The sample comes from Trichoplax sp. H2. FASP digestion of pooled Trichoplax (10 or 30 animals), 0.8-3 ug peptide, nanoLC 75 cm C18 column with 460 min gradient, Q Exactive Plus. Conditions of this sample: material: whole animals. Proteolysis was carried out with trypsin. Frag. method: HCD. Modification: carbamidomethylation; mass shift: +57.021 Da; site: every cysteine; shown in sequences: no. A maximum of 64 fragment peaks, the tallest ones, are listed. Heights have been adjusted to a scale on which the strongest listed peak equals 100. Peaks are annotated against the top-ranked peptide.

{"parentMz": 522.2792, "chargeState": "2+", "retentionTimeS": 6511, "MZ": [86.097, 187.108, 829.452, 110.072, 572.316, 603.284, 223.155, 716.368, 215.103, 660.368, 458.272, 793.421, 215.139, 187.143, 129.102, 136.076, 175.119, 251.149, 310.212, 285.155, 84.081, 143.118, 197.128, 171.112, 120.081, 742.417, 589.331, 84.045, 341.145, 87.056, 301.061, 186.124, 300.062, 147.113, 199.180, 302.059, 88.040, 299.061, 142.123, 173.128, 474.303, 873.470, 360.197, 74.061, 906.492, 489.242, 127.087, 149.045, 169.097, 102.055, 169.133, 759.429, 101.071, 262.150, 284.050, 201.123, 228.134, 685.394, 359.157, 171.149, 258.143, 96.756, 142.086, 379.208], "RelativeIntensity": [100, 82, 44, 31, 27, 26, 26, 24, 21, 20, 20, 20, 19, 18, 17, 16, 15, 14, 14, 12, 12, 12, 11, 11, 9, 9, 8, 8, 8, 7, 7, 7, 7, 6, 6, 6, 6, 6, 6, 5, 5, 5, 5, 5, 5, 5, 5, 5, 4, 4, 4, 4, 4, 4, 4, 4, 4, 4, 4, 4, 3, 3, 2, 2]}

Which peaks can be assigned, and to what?
immonium L/I 86.097
immonium N 87.056
a1 88.040
int(GI-CO) 143.118
int(PV-CO) 169.133
int(GI) 171.112
y1 175.119
a2 187.108
int(PV) 197.128
b2 215.103
int(IN) 228.134
int(SGI) 258.143
y2 262.150
int(GIN) 285.155
b4-H2O 341.145
b4 359.157
y4 458.272
y5 572.316
y6 685.394
y7 742.417
y8 829.452

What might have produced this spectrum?
1) DVSGINPVSR - high
Another precursor seems to contribute: LTILNEQGR [z=2] - b2 215.139, y3 360.197, y4 489.242, y5 603.284, y6 716.368